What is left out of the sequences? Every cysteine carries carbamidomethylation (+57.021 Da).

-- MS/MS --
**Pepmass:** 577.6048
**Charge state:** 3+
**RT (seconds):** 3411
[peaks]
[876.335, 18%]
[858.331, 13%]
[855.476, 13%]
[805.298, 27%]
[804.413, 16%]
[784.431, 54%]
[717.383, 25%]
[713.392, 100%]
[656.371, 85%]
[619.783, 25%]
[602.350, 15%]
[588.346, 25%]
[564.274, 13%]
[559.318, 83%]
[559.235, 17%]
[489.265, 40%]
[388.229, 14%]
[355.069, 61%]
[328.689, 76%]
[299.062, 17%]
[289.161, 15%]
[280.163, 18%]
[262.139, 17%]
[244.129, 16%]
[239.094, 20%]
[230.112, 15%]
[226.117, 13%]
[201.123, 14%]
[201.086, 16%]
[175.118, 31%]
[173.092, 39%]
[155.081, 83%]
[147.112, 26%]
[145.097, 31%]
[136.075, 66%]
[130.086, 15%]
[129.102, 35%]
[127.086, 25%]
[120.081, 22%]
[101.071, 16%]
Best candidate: TAAEADMDAAAGPPVSTR (very high)
Intensity explained: 57%; Backbone bonds with an ion: 10 of 17; Taxon: Homo sapiens; Precursor neutral mass: 1729.793 Da; Order not fixed by the main ion series: T1-A2, E4-D6, M7-D8, P14-T17
Peak assignments:
- a2, 145.097
- b2-18, 155.081
- b2, 173.092
- y1, 175.118
- internal-AE, 201.086
- b3-18, 226.117
- b3, 244.129
- y5(2+), 280.163
- y6(2+), 328.689
- b6, 559.235
- y5, 559.318
- y6, 656.371
- y7, 713.392
- y8, 784.431
- b8, 805.298
- b9-18, 858.331
- b9, 876.335

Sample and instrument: The sample was taken from Homo sapiens. Experimental condition: material: ejaculated spermatozoa. Digestion was done with trypsin. MS/MS fragmentation: HCD.